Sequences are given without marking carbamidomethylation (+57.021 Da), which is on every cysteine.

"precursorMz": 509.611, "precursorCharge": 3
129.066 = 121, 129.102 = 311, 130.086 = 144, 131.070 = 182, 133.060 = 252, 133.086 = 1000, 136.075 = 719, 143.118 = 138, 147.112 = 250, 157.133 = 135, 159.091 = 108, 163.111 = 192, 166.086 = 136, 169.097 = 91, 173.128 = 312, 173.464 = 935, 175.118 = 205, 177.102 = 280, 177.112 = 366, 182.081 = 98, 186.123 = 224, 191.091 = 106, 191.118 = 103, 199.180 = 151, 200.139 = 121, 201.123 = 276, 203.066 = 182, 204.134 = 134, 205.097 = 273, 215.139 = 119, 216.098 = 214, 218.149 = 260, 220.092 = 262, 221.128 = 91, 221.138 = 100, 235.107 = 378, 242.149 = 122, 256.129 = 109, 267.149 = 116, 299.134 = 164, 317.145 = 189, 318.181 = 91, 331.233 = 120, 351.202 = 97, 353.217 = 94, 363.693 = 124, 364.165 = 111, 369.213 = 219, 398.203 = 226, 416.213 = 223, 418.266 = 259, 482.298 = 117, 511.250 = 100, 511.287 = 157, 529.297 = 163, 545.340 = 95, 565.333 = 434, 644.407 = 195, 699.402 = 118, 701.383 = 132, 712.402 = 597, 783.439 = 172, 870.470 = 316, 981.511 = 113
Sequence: TNTVLQSAFFSIAK
Reliability: very strong
Next best: none
Calculated mass: 1525.8140 Da | Bonds covered: 12 of 13 | Neutral mass: 1525.811 Da | Residues whose order the peaks leave open: T1-N2
Matched peaks: 147.112 (y1), 218.149 (y2), 331.233 (y3), 418.266 (y4), 565.333 (y5), 712.402 (y6), 783.439 (y7), 870.470 (y8), 216.098 (b2), 317.145 (b3), 416.213 (b4), 529.297 (b5), 129.102 (y1-H2O), 130.086 (y1-NH3), 200.139 (y2-H2O), 201.123 (y2-NH3), 981.511 (y9-NH3), 299.134 (b3-H2O), 398.203 (b4-H2O), 511.287 (b5-H2O)

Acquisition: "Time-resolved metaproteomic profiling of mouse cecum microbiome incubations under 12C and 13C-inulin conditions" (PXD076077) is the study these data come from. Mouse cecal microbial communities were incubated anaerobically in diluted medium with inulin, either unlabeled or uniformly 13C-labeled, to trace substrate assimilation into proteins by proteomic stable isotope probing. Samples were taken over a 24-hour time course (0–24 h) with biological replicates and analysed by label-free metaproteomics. Proteins were proteolysed with trypsin. Instrument and fragmentation method: Orbitrap Fusion, HCD.